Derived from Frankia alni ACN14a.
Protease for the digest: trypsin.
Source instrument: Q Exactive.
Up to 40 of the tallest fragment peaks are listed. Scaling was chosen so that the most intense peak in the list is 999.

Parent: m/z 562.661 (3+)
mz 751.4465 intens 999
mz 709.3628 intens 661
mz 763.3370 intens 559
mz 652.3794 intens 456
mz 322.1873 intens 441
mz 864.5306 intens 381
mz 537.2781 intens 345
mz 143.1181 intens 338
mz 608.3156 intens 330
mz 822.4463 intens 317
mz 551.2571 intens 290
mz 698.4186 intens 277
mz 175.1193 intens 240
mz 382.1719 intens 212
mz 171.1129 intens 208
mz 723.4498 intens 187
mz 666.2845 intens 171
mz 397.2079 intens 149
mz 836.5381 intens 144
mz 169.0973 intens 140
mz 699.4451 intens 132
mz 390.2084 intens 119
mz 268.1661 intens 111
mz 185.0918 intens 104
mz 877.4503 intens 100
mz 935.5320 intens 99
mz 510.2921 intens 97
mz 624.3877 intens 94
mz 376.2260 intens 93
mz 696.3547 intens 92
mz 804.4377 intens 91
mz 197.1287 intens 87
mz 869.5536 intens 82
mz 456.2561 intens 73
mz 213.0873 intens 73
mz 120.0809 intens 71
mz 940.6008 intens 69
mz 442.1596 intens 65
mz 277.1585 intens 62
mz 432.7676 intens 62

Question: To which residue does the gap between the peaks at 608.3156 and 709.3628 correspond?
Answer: The gap equals 101.0472 and corresponds to threonine (T), which has a residue mass of 101.0477.

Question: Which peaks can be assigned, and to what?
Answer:
751.4465  b7
709.3628  y6
652.3794  b6
864.5306  b8
537.2781  y4
608.3156  y5
822.4463  y7
175.1193  y1
723.4498  a7
836.5381  a8
169.0973  internal-AP
390.2084  y3
268.1661  internal-APV
935.5320  y8
624.3877  a6
376.2260  b7++
804.4377  y7-H2O
197.1287  internal-PV
456.2561  b4
120.0809  imm(F)
277.1585  b5++
432.7676  b8++

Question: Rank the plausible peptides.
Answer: DRIAPVVILTAFSQR [0.99]
Likely co-fragmented peptide: GLEPAVELLPDGGDFR/3 at m/z 562.29, with b2 171.1129, y2 322.1873, b4 397.2079, y5 551.2571, y6 666.2845, b7 696.3547, y7 763.3370